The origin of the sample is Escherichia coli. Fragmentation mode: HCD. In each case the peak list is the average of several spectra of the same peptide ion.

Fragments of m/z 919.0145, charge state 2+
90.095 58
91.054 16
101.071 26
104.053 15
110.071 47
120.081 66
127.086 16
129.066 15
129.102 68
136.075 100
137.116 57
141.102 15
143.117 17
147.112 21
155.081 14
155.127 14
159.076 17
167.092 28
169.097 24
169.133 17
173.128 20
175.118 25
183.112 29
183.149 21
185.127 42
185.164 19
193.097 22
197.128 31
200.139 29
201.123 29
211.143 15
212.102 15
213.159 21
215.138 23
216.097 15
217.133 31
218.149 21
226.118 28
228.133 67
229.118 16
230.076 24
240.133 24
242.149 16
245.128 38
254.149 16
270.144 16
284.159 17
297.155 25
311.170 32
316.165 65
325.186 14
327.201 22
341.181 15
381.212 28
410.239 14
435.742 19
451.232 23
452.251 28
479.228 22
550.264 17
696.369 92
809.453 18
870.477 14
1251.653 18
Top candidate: GAVASLT[+43.0058]SVAKLPFAYAK - good
Mods: carbamylation on T7
Molecular formula: C85H137N21O24
Matched intensity: 41%
Backbone bonds with an ion: 8 of 17
Protein match: Formate acetyltransferase 1 (pflB, P09373)
Order taken from the database: G1-A2, A4-K11, P13-F14
Peak labels: 101.071 = a(2), 120.081 = imm F, 129.066 = b(2), 129.102 = y(1)-H2O, 136.075 = imm Y, 147.112 = y(1), 200.139 = a(3), 201.123 = y(2)-NH3, 218.149 = y(2), 228.133 = b(3), 242.149 = AVA internal, 316.165 = PFA internal, 381.212 = y(3), 452.251 = y(4), 479.228 = PFAY internal, 550.264 = PFAYA internal, 696.369 = y(6), 809.453 = y(7)